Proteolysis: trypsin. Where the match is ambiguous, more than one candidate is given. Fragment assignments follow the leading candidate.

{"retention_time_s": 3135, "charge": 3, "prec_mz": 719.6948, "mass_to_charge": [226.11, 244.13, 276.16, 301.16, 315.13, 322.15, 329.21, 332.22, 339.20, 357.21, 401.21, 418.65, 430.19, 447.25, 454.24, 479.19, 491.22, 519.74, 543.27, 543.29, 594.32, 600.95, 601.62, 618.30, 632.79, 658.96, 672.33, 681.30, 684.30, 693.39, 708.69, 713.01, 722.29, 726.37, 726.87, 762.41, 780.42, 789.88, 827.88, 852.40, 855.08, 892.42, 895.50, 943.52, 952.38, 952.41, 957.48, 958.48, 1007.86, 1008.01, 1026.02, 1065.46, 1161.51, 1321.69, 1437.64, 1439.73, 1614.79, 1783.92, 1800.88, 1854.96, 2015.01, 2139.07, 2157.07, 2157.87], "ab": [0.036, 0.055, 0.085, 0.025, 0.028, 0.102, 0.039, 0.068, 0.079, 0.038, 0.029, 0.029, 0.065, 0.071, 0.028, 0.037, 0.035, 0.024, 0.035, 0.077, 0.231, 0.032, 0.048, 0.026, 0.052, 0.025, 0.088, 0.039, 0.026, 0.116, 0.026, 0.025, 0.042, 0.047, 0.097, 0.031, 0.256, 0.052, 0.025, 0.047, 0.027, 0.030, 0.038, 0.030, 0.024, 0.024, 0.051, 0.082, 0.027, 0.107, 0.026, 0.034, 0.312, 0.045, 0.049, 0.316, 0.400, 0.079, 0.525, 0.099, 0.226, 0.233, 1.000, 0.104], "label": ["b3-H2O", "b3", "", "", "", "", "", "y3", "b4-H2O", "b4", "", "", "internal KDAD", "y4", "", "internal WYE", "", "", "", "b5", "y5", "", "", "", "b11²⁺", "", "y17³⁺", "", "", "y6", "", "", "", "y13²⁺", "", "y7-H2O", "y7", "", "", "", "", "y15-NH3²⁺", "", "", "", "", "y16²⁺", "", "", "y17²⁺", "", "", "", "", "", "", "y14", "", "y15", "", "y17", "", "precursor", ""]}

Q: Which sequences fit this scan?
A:
1) AATIWYEKDADLSVFDGKK	0.99